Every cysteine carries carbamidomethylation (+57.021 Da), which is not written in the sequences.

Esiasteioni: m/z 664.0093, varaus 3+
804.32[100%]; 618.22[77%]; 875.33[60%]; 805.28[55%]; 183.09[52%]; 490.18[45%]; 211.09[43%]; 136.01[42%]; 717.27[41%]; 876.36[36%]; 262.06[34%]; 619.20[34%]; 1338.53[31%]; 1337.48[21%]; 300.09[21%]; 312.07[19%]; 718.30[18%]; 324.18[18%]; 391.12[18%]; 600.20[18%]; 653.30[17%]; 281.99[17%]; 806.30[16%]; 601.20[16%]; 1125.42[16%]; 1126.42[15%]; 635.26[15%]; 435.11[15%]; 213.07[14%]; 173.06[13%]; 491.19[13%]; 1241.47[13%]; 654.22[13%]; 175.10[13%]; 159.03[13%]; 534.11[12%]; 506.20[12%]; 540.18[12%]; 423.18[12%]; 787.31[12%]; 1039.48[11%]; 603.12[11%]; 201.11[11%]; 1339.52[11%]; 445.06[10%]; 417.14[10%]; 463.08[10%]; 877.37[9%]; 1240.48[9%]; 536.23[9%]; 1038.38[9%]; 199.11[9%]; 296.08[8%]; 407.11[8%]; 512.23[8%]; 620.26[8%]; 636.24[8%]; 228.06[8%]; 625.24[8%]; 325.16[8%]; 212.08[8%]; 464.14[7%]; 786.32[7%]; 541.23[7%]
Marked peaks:
175.10,y1+
262.06,y2+
391.12,y3+
490.18,y4+
618.22,y5+
717.27,y6+
804.32,y7+
875.33,y8+
1038.38,y9+
1125.42,y10+
1240.48,y11+
1337.48,y12+
201.11,b2+
540.18,b5+
653.30,b6+
600.20,y5-H2O+
786.32,y7-H2O+
787.31,y7-NH3+
183.09,b2-H2O+
312.07,b3-H2O+
635.26,b6-H2O+
173.06,a2+
512.23,a5+
625.24,a6+
136.01,Imm-Y
491.19,y4+ isotope
619.20,y5+ isotope
636.24,b6-H2O+ isotope
718.30,y6+ isotope
805.28,y7+ isotope
876.36,y8+ isotope
Best candidate: VTEPIIPDSYASVQVESR
Match confidence: 99%
Modified residues: none
Calculated monoisotopic mass: 1989.0055 Da
Bond coverage: 14 of 17
From protein: ornithine cyclodeaminase (Tery_4659, Q10VU6)
Location: 269-286
Organism: Trichodesmium erythraeum
Observed mass: 1989.006 Da

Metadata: Organism(s): Trichodesmium erythraeum IMS101. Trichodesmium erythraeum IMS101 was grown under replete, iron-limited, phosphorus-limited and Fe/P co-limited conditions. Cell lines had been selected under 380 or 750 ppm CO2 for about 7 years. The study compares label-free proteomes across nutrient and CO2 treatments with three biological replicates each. The sample: strain: IMS101. Protease used: trypsin. Spectra from Orbitrap Fusion. Fragment m/z values are accurate only to about 0.5.